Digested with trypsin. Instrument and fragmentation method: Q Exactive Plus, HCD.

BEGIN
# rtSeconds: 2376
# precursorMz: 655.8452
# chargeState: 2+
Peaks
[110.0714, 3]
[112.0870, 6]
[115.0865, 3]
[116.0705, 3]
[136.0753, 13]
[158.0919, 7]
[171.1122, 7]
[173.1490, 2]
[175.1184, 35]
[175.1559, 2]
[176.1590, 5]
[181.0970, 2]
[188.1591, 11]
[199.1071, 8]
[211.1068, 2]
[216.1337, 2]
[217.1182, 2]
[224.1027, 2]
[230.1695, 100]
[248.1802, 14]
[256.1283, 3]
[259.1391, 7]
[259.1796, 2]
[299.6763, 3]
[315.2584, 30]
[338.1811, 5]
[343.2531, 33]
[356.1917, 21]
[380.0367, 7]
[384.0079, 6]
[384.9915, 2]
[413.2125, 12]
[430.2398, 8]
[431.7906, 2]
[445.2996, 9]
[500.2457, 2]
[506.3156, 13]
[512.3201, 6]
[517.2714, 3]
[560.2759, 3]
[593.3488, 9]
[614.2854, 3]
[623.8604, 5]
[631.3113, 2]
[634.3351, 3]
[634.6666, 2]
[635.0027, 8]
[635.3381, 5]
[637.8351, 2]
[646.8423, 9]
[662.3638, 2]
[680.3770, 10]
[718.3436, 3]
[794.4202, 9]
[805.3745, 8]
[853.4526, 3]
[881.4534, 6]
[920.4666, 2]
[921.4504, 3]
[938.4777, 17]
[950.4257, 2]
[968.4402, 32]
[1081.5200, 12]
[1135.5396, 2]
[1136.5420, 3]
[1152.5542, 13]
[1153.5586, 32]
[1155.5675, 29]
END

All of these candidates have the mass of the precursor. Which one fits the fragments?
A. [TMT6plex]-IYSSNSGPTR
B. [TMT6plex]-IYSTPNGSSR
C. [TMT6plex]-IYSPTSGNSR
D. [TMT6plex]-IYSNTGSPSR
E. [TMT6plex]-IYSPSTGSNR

Chosen: A ([TMT6plex]-IYSSNSGPTR). In terms of matched b and y ions, the counts are 15 for A, 7 for B, 7 for C, 7 for D and 7 for E.

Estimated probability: 99%
Annotation:
  175.1184 y(1)+
  430.2398 y(4)+
  517.2714 y(5)+
  259.1391 y(5)++
  631.3113 y(6)+
  718.3436 y(7)+
  805.3745 y(8)+
  968.4402 y(9)+
  343.2531 b(1)+
  506.3156 b(2)+
  593.3488 b(3)+
  680.3770 b(4)+
  794.4202 b(5)+
  881.4534 b(6)+
  938.4777 b(7)+
  158.0919 y(1)-NH3+
  356.1917 y(3)-NH3+
  413.2125 y(4)-NH3+
  500.2457 y(5)-NH3+
  614.2854 y(6)-NH3+
  950.4257 y(9)-H2O+
  662.3638 b(4)-H2O+
  920.4666 b(7)-H2O+
  921.4504 b(7)-NH3+
  315.2584 a(1)+
  853.4526 a(6)+
  646.8423 precursor-H2O++
  171.1122 internal PT-CO
  181.0970 internal PT-H2O
  199.1071 internal PT
  256.1283 internal GPT
  112.0870 immonium R-NH3
  136.0753 immonium Y
  230.1695 whole tag